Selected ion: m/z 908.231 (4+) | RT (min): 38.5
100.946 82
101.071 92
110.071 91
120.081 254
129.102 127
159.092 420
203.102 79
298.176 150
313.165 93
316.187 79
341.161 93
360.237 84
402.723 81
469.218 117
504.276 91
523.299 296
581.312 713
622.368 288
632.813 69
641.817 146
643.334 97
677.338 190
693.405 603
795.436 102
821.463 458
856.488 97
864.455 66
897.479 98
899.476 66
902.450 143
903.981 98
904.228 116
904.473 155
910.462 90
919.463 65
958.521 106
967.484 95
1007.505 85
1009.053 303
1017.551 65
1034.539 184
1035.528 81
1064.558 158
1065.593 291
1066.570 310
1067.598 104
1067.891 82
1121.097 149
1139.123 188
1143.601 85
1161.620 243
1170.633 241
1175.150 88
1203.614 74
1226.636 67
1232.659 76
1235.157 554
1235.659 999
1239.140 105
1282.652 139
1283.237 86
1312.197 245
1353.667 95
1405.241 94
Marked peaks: y3 +GRK 360.237, y4 +Y 523.299, y5 +V 622.368, y6 +A 693.405, y7 +Q 821.463, y8 2+ +W 504.276, y9 +G 1064.558, y10 +P 1161.620, y10 2+ 581.312, y17 2+ 958.521, y18 2+ +T 1009.053, y19 2+ +L 1065.593, y20 2+ +F 1139.123, y29 3+ 1067.891, b2 +TT 203.102, b3 +L 316.187, b7 795.436, b8 +D 910.462, b9 +G 967.484, b12 2+ +VTD 641.817, b13 +A 1353.667, b13 2+ 677.338, b21 2+ 1121.097, b22 2+ +V 1170.633, b23 2+ +E 1235.157, b25 2+ +PG 1312.197, b26 2+ +W 1405.241, y1-H2O 129.102, y7-NH3 2+ 402.723, b3-H2O 298.176, b12-H2O 2+ 632.813, b23-NH3 2+ 1226.636, precursor-NH3 4+ 903.981, int PGW 341.161, int PGWQ 469.218, immonium Q 101.071, immonium H 110.071, immonium F 120.081, immonium W 159.092, precursor-NH3 4+ isotope 904.228, precursor-NH3 4+ 2nd isotope 904.473, b23 2+ isotope 1235.659
Top hit: TTLITHQDGVTDAFLTTGRVLVEPGWQAVYGRK
Chance of being right: 99%
Matched intensity: 80%; Backbone bonds with an ion: 21 of 32; Protein: DNA topoisomerase (Amuc_0898, B2UQJ6); Taxon: Akkermansia muciniphila; Precursor neutral mass: 3628.895 Da; Stretches of unproven order: T5-Q7, V10-D12, T17-L21, G31-K33

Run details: Source species: Akkermansia muciniphila ATCC BAA-835. The sample: strain: MucT (ATCC BAA-835); material: cells; medium: basal medium; treatment: vehicle control; time: 21 h. Protein digestion was performed with trypsin. MS/MS on Orbitrap Exploris 480, fragmentation by HCD.